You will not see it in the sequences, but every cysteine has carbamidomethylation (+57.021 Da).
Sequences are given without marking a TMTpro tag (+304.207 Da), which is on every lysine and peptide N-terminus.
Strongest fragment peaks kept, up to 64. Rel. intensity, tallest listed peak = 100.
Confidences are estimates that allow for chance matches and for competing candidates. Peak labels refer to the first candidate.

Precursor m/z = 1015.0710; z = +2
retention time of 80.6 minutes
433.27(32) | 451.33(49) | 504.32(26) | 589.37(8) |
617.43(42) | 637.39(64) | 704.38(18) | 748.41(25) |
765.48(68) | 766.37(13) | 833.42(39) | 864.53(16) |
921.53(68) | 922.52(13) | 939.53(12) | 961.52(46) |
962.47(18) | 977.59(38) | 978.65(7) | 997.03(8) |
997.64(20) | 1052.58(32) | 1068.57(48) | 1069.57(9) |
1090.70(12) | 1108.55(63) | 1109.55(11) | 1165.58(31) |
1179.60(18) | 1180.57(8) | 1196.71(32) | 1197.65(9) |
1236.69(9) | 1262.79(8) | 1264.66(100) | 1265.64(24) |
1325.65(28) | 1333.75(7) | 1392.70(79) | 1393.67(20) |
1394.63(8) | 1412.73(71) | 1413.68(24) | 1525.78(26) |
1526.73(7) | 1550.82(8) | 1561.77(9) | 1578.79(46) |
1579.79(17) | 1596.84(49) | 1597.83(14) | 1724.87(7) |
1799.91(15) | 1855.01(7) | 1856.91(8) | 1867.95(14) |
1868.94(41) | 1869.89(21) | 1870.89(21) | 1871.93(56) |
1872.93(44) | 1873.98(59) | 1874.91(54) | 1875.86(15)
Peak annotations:
mz,ion
451.33,y1
637.39,y2
765.48,y3
864.53,y4
921.53,y5
1068.57,y6
1196.71,y7
1325.65,y8
1412.73,y9
1525.78,y10
1596.84,y11
433.27,b1
504.32,b2
617.43,b3
704.38,b4
833.42,b5
961.52,b6
1108.55,b7
1165.58,b8
1264.66,b9
1392.70,b10
1578.79,b11
748.41,y3-17
1179.60,y7-17
1090.70,b7-18
1561.77,b11-17
589.37,a3
1236.69,a9
1550.82,a11
766.37,y3 13C
922.52,y5 13C
962.47,b6 13C
1069.57,y6 13C
1109.55,b7 13C
1180.57,y7-17 13C
1197.65,y7 13C
1265.64,b9 13C
1393.67,b10 13C
1413.68,y9 13C
1526.73,y10 13C
1597.83,y11 13C
Shortlist:
1. QALSEQFGVQWK [almost certain, 99%]
PTMs: only the fixed ones
Formula: C81[13C]14H147N19[15N]4O25
Theoretical neutral mass: 2028.1290 Da
Mass error: -0.7 ppm
Bonds covered: 11 of 11
Protein: DNA polymerase III subunit gamma/tau (dnaX, A0A291QBS3)
Species: Streptomyces formicae
Observed mass: 2028.127 Da
Order taken from the database: none

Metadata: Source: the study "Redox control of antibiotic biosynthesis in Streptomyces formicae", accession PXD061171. Material from Streptomyces formicae was analysed. The sample: material: whole-cell biomass; medium: SFM agar; time: 5 days growth. Proteolytic enzyme: trypsin. Instrument: Orbitrap Eclipse, CID. Low-resolution MS/MS; allow 0.5 m/z on fragment masses.